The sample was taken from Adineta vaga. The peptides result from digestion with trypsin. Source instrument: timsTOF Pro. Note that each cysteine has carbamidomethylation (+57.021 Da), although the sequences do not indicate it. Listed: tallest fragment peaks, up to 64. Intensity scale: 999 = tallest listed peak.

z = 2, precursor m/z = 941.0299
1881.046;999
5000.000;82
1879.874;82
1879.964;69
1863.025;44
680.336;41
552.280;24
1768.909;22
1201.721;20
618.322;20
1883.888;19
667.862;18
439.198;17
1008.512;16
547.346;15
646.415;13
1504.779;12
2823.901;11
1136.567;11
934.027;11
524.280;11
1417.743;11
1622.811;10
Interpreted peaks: 547.346: y5 | 646.415: y6 +V | 1201.721: y11 | 439.198: b4 | 552.280: b5 +L | 680.336: b6 +Q | 1008.512: b9 +SQL | 1136.567: b10 +Q | 618.322: b11^2 +V | 667.862: b12^2 +V | 1417.743: b13-18 | 1504.779: b14-18 | 524.280: a5 | 1881.046: precursor
Top hit: HVSDLQSQLQVVTSLVK
ID confidence: highly likely
Molecular formula: C82H141N23O27 | Calculated mass: 1880.0367 Da | Mass error: +4.5 ppm | Matched intensity: 78% | Backbone bonds with an ion: 7 of 16 | Measured neutral mass: 1880.045 Da | Stretches of unproven order: H1-D4, S7-L9, T13-K17